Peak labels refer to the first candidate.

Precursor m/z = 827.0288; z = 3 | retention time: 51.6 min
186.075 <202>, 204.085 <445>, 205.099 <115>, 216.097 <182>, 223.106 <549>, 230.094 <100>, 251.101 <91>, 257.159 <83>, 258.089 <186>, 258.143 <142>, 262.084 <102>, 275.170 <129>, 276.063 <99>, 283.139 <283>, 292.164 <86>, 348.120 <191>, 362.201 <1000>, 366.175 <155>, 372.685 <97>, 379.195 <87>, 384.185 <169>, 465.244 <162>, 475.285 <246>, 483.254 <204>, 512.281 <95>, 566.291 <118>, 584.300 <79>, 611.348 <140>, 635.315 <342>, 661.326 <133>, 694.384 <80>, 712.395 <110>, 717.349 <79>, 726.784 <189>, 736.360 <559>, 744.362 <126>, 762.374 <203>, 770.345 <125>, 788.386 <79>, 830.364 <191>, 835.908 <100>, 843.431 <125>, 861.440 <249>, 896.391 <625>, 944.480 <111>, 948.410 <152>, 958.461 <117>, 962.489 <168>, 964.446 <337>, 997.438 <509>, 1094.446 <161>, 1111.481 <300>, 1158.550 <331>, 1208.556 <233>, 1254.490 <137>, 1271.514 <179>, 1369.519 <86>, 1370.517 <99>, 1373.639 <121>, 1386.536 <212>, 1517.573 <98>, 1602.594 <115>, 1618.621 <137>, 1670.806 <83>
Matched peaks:
y2 +QK	275.170
y3 +S	362.201
y4 +I	475.285
y5 +C[+57.0215]	635.315
y6 +T	736.360
y7 +C[+57.0215]	896.391
y8 +T	997.438
y9 +N	1111.481
y10 +C[+57.0215]	1271.514
y11 +D	1386.536
y12 +M	1517.573
y13 +T	1618.621
b2 +SY	251.101
b3 +K	379.195
b6 +PGQ	661.326
b7 +T	762.374
b8 +V	861.440
b9 +T	962.489
b11 +MD	1208.556
y2-H2O	257.159
y2-NH3	258.143
y9-NH3	1094.446
y10-NH3	1254.490
y11-NH3	1369.519
b7-H2O	744.362
b7-H2O 2+	372.685
b8-H2O	843.431
b9-H2O	944.480
a2	223.106
int. NT	216.097
int. TC[+57.0215]	262.084
int. DC[+57.0215]	276.063
int. PGQ	283.139
int. YK	292.164
int. TMD	348.120
int. PGQT	384.185
int. PGQTV	483.254
int. PGQTVT	584.300
y11-NH3 isotope	1370.517
Best match: SYKPGQTVTMDC[+57.0215]NTC[+57.0215]TC[+57.0215]ISQK
Match probability: 99%
Lower-ranked matches: nothing close
Mods: carbamidomethylation on C12, carbamidomethylation on C15 and carbamidomethylation on C17; Matched intensity: 69%; Backbone bonds with an ion: 16 of 20; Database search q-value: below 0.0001; Organism: Sparus aurata; Order not fixed by the main ion series: S1-Y2, P4-Q6, Q20-K21

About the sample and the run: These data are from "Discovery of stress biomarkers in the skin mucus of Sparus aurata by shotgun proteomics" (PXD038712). Taxonomy: Sparus aurata. Recorded for this sample: material: skin mucus; treatment: hypoxia. Digested with trypsin. MS/MS acquired on Q Exactive.